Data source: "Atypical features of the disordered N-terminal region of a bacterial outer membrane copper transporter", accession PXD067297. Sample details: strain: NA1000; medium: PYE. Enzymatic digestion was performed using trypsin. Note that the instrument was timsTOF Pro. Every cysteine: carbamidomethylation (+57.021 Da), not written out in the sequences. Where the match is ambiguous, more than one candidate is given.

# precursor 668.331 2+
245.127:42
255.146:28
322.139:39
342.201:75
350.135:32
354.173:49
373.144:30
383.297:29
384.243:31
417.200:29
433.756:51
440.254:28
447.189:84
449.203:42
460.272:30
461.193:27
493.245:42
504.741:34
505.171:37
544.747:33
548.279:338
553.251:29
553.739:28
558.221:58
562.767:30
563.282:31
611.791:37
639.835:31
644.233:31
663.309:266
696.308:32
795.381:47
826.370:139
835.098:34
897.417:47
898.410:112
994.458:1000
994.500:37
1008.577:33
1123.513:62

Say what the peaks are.
548.279 (y4); 663.309 (y5); 826.370 (y6); 897.417 (y7); 449.203 (y7(2+)); 994.458 (y8); 1123.513 (y9); 611.791 (y10(2+)); 342.201 (b3); 553.251 (y9-H2O(2+)); 553.739 (y9-NH3(2+)); 245.127 (internal PF); 350.135 (internal AYD); 447.189 (internal PAYD)

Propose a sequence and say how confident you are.
* LVEPAYDPFER: confident, 99%